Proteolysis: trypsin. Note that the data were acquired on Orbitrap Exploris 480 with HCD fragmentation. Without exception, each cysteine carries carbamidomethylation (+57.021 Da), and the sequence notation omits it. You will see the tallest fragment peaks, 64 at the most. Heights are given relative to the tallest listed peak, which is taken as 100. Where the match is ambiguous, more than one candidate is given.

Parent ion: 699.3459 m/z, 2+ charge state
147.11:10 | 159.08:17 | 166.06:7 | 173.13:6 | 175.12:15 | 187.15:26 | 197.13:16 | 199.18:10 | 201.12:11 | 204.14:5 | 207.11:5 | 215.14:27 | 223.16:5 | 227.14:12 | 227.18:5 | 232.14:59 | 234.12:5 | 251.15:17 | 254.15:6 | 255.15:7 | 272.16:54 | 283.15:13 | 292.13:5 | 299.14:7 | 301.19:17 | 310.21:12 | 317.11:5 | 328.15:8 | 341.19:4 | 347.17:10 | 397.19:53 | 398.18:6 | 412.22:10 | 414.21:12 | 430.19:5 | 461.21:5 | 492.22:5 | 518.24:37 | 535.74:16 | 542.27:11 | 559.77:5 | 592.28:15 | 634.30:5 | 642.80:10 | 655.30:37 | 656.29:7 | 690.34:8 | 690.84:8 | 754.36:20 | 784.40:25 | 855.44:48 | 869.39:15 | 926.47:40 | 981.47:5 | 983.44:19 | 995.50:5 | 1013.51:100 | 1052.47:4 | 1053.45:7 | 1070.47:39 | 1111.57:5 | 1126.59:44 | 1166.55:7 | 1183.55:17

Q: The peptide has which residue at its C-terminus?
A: The residue is arginine (R).

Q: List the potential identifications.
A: LTLSNDVHGNDGR [very strong]

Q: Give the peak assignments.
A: {"175.12": "y1", "187.15": "a2", "197.13": "b2-H2O", "215.14": "b2", "232.14": "y2", "310.21": "b3-H2O", "317.11": "int SND", "328.15": "y6++", "347.17": "y3", "461.21": "y4", "492.22": "y9++", "518.24": "y5", "535.74": "y10++", "592.28": "y11++", "634.30": "y12-NH3++", "642.80": "y12++", "690.34": "p-H2O++", "690.84": "p-NH3++", "754.36": "y7", "869.39": "y8", "983.44": "y9", "1053.45": "y10-NH3", "1070.47": "y10", "1166.55": "b11", "1183.55": "y11"}

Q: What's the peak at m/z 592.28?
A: m/z 592.28 is assigned as y11++, that is, the last 11 residues (LSNDVHGNDGR), charge 2+.

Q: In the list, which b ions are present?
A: b2 and b11.

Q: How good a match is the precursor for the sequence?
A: The calculated m/z is 699.3420, so the error is +5.5 ppm.

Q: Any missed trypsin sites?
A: There are none.